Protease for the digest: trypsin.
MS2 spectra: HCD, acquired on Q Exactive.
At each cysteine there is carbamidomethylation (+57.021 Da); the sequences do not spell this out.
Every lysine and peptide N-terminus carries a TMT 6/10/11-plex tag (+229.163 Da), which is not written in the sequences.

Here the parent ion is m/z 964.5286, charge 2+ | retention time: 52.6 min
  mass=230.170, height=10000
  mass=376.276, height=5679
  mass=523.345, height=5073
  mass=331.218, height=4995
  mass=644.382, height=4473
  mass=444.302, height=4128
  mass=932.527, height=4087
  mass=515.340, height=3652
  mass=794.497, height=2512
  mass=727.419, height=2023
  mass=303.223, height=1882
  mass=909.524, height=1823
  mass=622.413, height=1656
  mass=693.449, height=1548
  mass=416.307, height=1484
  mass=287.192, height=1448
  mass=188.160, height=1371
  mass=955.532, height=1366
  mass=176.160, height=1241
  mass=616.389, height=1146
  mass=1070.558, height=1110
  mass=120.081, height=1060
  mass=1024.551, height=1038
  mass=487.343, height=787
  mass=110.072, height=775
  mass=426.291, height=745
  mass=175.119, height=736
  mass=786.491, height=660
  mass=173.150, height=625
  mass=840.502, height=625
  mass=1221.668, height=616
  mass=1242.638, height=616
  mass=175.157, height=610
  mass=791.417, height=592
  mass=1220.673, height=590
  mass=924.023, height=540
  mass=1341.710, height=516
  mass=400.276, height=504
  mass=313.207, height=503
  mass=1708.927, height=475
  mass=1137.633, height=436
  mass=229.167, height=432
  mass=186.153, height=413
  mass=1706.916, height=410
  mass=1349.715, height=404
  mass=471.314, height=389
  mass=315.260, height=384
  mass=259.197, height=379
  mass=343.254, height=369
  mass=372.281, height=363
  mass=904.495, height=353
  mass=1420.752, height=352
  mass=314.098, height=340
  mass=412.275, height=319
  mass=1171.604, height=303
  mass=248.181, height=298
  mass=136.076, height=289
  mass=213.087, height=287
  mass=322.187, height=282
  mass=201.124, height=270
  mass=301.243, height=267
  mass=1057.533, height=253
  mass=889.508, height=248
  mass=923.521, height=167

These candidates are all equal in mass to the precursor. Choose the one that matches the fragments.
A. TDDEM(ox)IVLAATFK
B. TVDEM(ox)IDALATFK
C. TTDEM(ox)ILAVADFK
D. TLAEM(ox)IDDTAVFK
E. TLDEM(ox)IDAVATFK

Answer D: TLAEM(ox)IDDTAVFK.

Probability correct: 99%
Peak identities: imm. F 120.08, whole tag 230.17, a1 303.22, b1 331.22, y1 376.28, a2 416.31, b2-H2O 426.29, b2 444.30, a3 487.34, b3 515.34, y2 523.35, a4 616.39, y3 622.41, b4 644.38, y4 693.45, b5-CH4SO 727.42, b5 791.42, y5 794.50, b6-CH4SO 840.50, b6 904.50, y6 909.52, parent-CH4SO++ 932.53, b7-CH4SO 955.53, y7 1024.55, b8-CH4SO 1070.56, y8 1137.63, b9-CH4SO 1171.60, y9-CH4SO 1220.67, y9-CH4SO isotope 1221.67, b10-CH4SO 1242.64, b11-CH4SO 1341.71, y10-CH4SO 1349.72, y11-CH4SO 1420.75